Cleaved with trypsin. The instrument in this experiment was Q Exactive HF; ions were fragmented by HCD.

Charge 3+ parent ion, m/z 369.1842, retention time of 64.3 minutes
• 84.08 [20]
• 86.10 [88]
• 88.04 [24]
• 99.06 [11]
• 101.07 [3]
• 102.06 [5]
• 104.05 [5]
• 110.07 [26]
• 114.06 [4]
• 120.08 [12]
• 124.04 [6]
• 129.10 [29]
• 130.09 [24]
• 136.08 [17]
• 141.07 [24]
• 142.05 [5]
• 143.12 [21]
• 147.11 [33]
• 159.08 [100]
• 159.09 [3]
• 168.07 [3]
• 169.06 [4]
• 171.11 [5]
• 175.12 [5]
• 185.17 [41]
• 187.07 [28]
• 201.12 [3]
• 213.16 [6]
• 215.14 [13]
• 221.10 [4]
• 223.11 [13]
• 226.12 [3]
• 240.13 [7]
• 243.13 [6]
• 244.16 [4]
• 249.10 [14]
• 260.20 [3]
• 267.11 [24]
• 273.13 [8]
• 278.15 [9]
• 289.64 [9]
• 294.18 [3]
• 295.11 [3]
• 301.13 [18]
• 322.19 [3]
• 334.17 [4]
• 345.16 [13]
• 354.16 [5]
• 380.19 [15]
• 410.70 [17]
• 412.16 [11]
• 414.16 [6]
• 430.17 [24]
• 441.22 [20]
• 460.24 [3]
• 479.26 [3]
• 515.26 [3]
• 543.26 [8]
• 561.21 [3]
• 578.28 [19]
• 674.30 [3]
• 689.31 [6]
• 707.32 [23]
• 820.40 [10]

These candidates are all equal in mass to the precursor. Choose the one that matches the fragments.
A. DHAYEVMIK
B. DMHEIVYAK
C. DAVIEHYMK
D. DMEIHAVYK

C: DAVIEHYMK.

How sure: near certain, 99%
Labelled peaks: y_1 (147.11); y_2 (278.15); y_3 (441.22); y_4 (578.28); y_4^2+ (289.64); y_5 (707.32); y_5^2+ (354.16); y_6 (820.40); y_6^2+ (410.70); y_7^2+ (460.24); b_2 (187.07); y_1-H2O (129.10); y_1-NH3 (130.09); y_5-H2O (689.31); y_5-H2O^2+ (345.16); b_2-H2O (169.06); a_1 (88.04); a_2 (159.08); internal AV-CO (143.12); internal AV (171.11); internal VI-CO (185.17); internal VI (213.16); internal IE-CO (215.14); internal IE (243.13); internal EH-H2O (249.10); internal EH (267.11); internal HY-CO (273.13); internal HY (301.13); internal IEH (380.19); internal EHY-H2O (412.16); internal EHY (430.17); internal VIEH (479.26); internal EHYM (561.21); imm. K-NH3 (84.08); imm. L/I (86.10); imm. E (102.06); imm. M (104.05); imm. H (110.07); imm. Y (136.08)